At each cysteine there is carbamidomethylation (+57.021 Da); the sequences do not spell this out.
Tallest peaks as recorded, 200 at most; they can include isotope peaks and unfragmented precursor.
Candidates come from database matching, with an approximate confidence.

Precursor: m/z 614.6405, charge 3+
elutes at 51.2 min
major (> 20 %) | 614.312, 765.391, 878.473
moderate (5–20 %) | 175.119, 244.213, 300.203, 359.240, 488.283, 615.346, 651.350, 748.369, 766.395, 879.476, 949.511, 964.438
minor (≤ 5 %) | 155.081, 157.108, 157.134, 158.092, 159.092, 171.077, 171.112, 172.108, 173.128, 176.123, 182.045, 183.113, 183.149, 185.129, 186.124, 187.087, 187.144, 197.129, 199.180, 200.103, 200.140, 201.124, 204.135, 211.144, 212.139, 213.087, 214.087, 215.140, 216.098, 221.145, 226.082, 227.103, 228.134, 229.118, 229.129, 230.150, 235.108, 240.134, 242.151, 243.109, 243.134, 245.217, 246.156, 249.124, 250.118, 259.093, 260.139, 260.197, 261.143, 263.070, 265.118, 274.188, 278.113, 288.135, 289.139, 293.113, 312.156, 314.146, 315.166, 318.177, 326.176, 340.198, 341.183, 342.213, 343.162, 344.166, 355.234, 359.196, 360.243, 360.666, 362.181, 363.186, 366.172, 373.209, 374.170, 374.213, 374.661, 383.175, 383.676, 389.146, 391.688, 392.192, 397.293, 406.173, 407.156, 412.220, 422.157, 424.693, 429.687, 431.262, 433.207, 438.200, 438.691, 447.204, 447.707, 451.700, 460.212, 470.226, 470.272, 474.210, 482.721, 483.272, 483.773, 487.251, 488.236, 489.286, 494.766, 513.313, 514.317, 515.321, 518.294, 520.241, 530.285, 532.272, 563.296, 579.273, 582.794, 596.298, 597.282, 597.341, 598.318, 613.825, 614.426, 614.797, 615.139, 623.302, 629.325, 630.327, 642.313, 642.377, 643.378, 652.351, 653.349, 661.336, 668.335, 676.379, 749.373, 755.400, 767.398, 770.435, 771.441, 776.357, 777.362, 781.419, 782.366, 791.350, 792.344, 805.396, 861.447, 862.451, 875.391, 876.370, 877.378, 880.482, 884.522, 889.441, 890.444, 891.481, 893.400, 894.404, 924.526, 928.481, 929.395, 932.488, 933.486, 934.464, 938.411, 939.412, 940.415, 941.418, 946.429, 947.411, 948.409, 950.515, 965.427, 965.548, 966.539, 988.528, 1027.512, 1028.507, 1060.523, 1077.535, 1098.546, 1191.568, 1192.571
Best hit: TKEEYNQALNYELAR, almost certain
Mods: none
Chemical formula: C80H124N22O28
Explained intensity: 47%
Protein's organism: Entamoeba histolytica
Neutral mass: 1840.900 Da
Order not shown by the fragments: T1-K2, Y5-N6
Peaks accounted for: 765.391 y6+, 878.473 y7+, 651.350 y5+, 175.119 y1+, 766.395 y6+ 13C, 488.283 y4+, 359.240 y3+, 879.476 y7+ 13C, 949.511 y8+, 964.438 b8+, 748.369 y6-NH3+, 893.400 b7+, 383.175 b6++, 447.204 b7++, 230.150 b2+, 652.351 y5+ 13C, 861.447 y7-NH3+, 950.515 y8+ 13C, 278.113 int. YN, 246.156 y2+, 157.134 int. AL-CO, 488.236 b4+, 947.411 b8-NH3+, 243.109 int. NQ, 250.118 int. YN-CO, 158.092 y1-NH3+, 185.129 int. AL, 767.398 y6+ 13C2, 862.451 y7-NH3+ 13C, 749.373 y6-NH3+ 13C, 374.661 b6-NH3++, 438.691 b7-NH3++, 228.134 int. LN, 932.488 y8-NH3+, 489.286 y4+ 13C, 894.404 b7+ 13C, 876.370 b7-NH3+, 293.113 int. EY, 200.140 int. LN-CO, 407.156 int. EYN, 259.093 int. EE, 447.707 b7++ 13C, 212.139 b2-H2O+, 383.676 b6++ 13C, 530.285 y9-H2O++, 482.721 b8++, 880.482 y7+ 13C2, 359.196 b3+, 342.213 y3-NH3+, 389.146 int. EYN-H2O, 229.129 y2-NH3+, 948.409 b8-NH3+ 13C, 341.183 b3-H2O+, 215.140 int. EL-CO, 360.243 y3+ 13C, 946.429 b8-H2O+, 265.118 int. EY-CO, 314.146 int. NQA, 406.173 int. YNQ, 474.210 b8-NH3++, 438.200 b7-H2O++, 470.272 y4-H2O+, 374.170 b6-H2O++, 176.123 y1+ 13C, 470.226 b4-H2O+, 653.349 y5+ 13C2, 1191.568 b10+, 200.103 int. QA, 933.486 y8-NH3+ 13C, 243.134 int. EL, 875.391 b7-H2O+, 877.378 b7-NH3+ 13C, 520.241 int. LNYE, 326.176 y5++, 422.157 int. EEY, 157.108 y1-H2O+, 1192.571 b10+ 13C, 172.108 int. QA-CO
Probable second peptide in the scan: GIAPSQIGAIM(+15.99)R/2 at m/z 615.34, with 171.112 b2+, 242.151 b3+, 563.296 y5+, 676.379 y6+, 988.528 y9+

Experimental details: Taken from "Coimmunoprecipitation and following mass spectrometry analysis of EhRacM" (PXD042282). Sample organism: Entamoeba histolytica HM-1:IMSS. DSP crosslinking, anti-HA agarose immunoprecipitation, HA-peptide elution; SP3 cleanup, reduction/alkylation, on-bead trypsin digestion; nanoLC C18 reverse-phase, Orbitrap Fusion Lumos DDA with HCD; Mascot/Scaffold search. The sample: strain: HM-1:IMSS; material: trophozoites; genotype: empty vector (pEhEx-HA mock); treatment: DSP crosslinking; medium: BIS medium; extract: anti-HA co-immunoprecipitation eluate. Digestion protease: trypsin. Spectra were acquired on Orbitrap Fusion Lumos.